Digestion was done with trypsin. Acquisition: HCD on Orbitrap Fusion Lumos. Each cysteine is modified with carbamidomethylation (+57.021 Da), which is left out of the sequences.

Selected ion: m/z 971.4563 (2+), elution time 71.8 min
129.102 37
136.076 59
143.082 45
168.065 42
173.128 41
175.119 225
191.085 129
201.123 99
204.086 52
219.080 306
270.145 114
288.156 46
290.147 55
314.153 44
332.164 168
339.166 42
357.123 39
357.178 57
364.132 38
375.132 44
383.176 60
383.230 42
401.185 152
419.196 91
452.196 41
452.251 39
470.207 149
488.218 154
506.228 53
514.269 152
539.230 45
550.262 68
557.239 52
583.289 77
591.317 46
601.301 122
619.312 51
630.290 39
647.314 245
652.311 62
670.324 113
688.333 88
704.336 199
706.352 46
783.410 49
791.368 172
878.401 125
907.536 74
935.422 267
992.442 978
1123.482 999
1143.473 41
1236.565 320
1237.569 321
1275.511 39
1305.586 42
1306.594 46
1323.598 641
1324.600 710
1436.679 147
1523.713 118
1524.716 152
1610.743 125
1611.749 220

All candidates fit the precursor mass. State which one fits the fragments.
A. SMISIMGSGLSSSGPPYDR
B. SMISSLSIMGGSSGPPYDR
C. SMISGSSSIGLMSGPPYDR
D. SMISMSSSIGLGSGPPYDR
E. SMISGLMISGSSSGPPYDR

Result: B, SMISSLSIMGGSSGPPYDR.

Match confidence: almost certain, 99%
Peak annotations:
175.119 → y1
290.147 → y2
550.262 → y4
647.314 → y5
704.336 → y6
791.368 → y7
878.401 → y8
935.422 → y9
992.442 → y10
1123.482 → y11
1236.565 → y12
1323.598 → y13
1436.679 → y14
1523.713 → y15
1610.743 → y16
219.080 → b2
332.164 → b3
419.196 → b4
506.228 → b5
619.312 → b6
630.290 → y5-NH3
1305.586 → y13-H2O
314.153 → b3-H2O
401.185 → b4-H2O
488.218 → b5-H2O
601.301 → b6-H2O
688.333 → b7-H2O
191.085 → a2
591.317 → a6
173.128 → IS-CO internal
201.123 → IS internal
270.145 → ISS-H2O internal
288.156 → ISS internal
339.166 → SGPP internal
136.076 → Y immonium
1237.569 → y12 isotope
1306.594 → y13-H2O isotope
1324.600 → y13 isotope
1524.716 → y15 isotope
1611.749 → y16 isotope